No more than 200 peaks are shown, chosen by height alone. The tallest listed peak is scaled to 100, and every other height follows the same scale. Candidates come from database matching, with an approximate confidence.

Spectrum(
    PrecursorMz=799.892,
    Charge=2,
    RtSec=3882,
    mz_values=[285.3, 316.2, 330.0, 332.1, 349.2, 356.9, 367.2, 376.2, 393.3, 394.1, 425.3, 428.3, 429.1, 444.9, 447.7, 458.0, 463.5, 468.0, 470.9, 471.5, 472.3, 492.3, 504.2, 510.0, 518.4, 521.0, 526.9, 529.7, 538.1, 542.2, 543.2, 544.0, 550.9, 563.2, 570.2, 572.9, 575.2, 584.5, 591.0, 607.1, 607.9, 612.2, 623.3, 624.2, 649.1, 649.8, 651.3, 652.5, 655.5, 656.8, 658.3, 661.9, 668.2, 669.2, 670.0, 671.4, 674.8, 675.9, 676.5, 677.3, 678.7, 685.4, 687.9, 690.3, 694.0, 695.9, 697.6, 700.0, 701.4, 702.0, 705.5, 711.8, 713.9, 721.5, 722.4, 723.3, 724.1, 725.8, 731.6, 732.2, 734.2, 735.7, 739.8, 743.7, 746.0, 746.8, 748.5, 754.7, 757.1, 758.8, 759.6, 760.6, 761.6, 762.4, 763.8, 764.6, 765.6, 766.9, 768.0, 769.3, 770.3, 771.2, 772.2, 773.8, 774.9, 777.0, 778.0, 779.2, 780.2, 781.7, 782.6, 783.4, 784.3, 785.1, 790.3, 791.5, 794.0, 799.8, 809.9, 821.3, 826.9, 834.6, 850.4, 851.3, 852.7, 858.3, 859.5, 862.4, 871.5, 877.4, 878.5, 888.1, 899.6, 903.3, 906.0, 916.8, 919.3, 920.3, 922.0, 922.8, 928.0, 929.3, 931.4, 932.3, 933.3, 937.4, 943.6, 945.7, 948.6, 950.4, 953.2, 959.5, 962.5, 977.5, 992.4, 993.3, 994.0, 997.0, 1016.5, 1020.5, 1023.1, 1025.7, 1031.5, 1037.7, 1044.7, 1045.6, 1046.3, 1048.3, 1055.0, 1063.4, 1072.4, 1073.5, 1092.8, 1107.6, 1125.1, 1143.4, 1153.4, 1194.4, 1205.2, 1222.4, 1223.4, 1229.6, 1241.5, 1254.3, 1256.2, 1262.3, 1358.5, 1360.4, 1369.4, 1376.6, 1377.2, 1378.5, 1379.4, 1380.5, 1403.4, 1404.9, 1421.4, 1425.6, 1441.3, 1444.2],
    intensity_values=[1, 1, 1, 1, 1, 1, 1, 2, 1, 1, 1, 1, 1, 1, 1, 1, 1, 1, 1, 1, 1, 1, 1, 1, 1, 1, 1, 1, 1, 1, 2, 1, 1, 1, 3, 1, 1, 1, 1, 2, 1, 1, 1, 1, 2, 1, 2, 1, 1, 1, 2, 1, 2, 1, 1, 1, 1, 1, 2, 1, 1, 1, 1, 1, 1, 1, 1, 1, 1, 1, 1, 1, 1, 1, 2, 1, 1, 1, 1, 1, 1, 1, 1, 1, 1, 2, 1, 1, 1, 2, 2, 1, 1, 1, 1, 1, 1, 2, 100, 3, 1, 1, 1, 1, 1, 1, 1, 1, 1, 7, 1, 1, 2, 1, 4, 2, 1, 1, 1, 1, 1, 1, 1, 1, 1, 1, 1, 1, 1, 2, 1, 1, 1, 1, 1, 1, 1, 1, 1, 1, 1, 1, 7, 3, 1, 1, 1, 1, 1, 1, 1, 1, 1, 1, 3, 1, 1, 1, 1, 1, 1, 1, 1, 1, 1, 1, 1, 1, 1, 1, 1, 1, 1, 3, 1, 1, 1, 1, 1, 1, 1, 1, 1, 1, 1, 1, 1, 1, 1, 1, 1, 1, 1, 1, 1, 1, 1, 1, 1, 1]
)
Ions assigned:
992.4  y6+
1107.6  y7+
607.1  b3+
722.4  b4+
607.9  b3+ isotope
993.3  y6+ isotope
Potential peptides:
1. (tmt)-M(ox)DDDEVWSK(tmt): probable
Mods: a TMT 6/10/11-plex tag on the N-terminus, oxidation on M1 and a TMT 6/10/11-plex tag on K9; Matched intensity: 5%; Order not fixed by the main ion series: M1-D2, E5-K9

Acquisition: The study's record names Homo sapiens and Mus musculus. Sample details: material: hippocampus; tmt channels: Ubqln2 knockout and wild type littermates mixed; method: TMT10-plex SPS-MS3, Orbitrap Fusion; fraction: 10. The peptides come from proteins digested with trypsin. Dissociation method: CID. The fragment scans are low resolution (about ±0.5 m/z).